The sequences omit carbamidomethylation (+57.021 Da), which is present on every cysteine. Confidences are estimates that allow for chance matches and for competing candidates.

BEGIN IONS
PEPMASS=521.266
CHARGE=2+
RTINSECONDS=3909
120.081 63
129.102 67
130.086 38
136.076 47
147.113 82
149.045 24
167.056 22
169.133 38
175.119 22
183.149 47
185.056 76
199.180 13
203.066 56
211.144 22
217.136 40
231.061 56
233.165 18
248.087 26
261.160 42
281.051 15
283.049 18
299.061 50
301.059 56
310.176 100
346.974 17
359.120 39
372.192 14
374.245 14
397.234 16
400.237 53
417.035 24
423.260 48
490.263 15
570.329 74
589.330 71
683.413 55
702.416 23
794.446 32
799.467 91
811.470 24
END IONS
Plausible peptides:
1) DDQLFLYK | confident, 99%
Mods: none; Molecular formula: C49H72N10O15; Theoretical neutral mass: 1040.5179 Da; Intensity explained: 52%; Measured neutral mass: 1040.517 Da; Stretches of unproven order: none
Interpreted peaks: 147.113 = y1, 310.176 = y2, 423.260 = y3, 570.329 = y4, 683.413 = y5, 811.470 = y6, 231.061 = b2, 359.120 = b3, 129.102 = y1-H2O, 130.086 = y1-NH3, 794.446 = y6-NH3, 203.066 = a2, 233.165 = int LF-CO, 261.160 = int LF, 374.245 = int LFL, 120.081 = Imm-F, 136.076 = Imm-Y

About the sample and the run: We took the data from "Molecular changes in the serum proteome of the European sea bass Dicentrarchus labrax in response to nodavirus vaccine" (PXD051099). Taxonomy: Dicentrarchus labrax. Sample conditions: material: blood serum. Digestion enzyme: trypsin. Recorded on Orbitrap Exploris 480.